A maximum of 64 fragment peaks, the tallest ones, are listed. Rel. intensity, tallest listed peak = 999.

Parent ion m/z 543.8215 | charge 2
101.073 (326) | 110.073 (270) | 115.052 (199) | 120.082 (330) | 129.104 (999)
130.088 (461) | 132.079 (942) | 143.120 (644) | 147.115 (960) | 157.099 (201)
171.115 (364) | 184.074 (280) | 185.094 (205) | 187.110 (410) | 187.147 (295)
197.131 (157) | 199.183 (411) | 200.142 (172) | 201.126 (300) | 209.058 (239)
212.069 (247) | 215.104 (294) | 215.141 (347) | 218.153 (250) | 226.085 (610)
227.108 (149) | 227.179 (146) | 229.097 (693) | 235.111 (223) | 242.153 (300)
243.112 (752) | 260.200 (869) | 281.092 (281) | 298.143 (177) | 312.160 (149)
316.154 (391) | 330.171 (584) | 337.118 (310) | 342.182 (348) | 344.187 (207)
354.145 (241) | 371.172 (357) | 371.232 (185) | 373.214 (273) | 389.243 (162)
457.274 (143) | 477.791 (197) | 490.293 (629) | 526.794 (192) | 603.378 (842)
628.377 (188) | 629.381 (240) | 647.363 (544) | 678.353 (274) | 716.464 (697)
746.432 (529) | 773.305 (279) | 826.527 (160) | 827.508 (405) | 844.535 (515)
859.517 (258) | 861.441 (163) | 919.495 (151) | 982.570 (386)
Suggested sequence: NQQILTEIK
ID confidence: 90%
PTMs: none; Elemental formula: C47H83N13O16; Theoretical neutral mass: 1085.6081 Da; Bonds covered: 7 of 8; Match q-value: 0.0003; Measured neutral mass: 1085.628 Da; Stretches of unproven order: N1-Q2
Fragment ions:
- y1, 147.115
- y2, 260.200
- y3, 389.243
- y4, 490.293
- y5, 603.378
- y6, 716.464
- b2, 243.112
- b3, 371.172
- y1-18, 129.104
- y1-17, 130.088
- y3-18, 371.232
- y8-18(2+), 477.791
- b2-17, 226.085
- b3-17, 354.145
- int LTE, 344.187
- int ILTE, 457.274
- imm Q, 101.073
Likely also present: NNLVMNAAIK (2+, m/z 544.31): b2 229.097, b3 342.182, y6 647.363, y7 746.432, y8 859.517

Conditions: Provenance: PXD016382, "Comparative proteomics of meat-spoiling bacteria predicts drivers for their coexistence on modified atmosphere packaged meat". Sample conditions: material: bacterial cells; medium: meat simulation medium; time: exponential growth phase. The protein sample was treated with trypsin for digestion. Fragmentation: HCD; instrument: Q Exactive HF-X.